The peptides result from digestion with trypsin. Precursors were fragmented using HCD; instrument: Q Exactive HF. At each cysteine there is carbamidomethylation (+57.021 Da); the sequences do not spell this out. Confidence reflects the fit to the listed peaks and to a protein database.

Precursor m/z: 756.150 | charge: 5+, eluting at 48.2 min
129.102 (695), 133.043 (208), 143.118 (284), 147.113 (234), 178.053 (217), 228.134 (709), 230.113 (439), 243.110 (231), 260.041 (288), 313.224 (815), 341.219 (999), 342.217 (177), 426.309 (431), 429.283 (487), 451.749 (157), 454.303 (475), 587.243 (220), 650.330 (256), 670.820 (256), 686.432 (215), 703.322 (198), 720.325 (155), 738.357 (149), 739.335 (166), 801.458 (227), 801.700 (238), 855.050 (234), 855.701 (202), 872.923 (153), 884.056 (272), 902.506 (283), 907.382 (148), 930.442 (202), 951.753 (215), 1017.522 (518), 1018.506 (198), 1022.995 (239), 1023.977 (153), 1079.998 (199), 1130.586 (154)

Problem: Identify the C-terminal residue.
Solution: Lysine, i.e. K.

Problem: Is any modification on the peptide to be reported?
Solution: No modifications to list.

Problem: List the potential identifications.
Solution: LGGLITQNQDSSCDENGQDEKNNEIDTDEKPGKK
Reliability: confident

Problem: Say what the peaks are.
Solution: 341.219 is b4, 313.224 is a4, 228.134 is b3, 129.102 is y1-18, 1017.522 is y9, 429.283 is y4, 454.303 is b5, 230.113 is internal-TQ, 426.309 is a5, 143.118 is a2, 902.506 is y8, 884.056 is y23^3, 1022.995 is y18^2, 801.700 is y21^3, 147.113 is y1, 855.050 is y22^3, 243.110 is internal-QN, 801.458 is y7, 686.432 is y6, 133.043 is immonium C(cam), 930.442 is y16^2, 1079.998 is y19^2, 451.749 is y8^2, 1130.586 is y10, 872.923 is y15^2

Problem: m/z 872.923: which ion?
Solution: That's y15^2 at m/z 872.923, in other words the last 15 residues (EKNNEIDTDEKPGKK), charge 2+.

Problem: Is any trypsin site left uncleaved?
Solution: 2 left uncut: after K21 and K33.

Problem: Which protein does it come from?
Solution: Alpha-glucosidase (GEV33_013334, A0A8J6H7U9), residues 3308 to 3341.